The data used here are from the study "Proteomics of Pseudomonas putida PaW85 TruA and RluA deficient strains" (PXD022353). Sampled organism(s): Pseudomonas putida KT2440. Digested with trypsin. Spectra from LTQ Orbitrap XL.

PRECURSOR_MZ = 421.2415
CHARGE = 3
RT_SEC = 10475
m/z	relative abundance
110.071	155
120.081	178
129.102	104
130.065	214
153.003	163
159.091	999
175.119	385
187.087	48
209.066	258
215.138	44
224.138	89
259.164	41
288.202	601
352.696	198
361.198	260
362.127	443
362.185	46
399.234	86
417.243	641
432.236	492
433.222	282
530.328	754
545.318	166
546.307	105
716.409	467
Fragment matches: 175.119 is y1, 288.202 is y2, 417.243 is y3, 530.328 is y4, 716.409 is y5, 362.185 is b3, 433.222 is b4, 546.307 is b5, 399.234 is y3-H2O, 110.071 is immonium H, 159.091 is immonium W
Best match: (pyro)-QLHALWLELR (99%)
Modifications: cyclisation to pyroglutamate on the N-terminus; Chemical formula: C60H92N16O14; Calculated mass: 1260.6979 Da; Cleavages seen: 7 of 9; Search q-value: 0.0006; Source protein: Sulphite reductase hemoprotein, beta subunit (cysI, Q88KB9); Taxon: Pseudomonas putida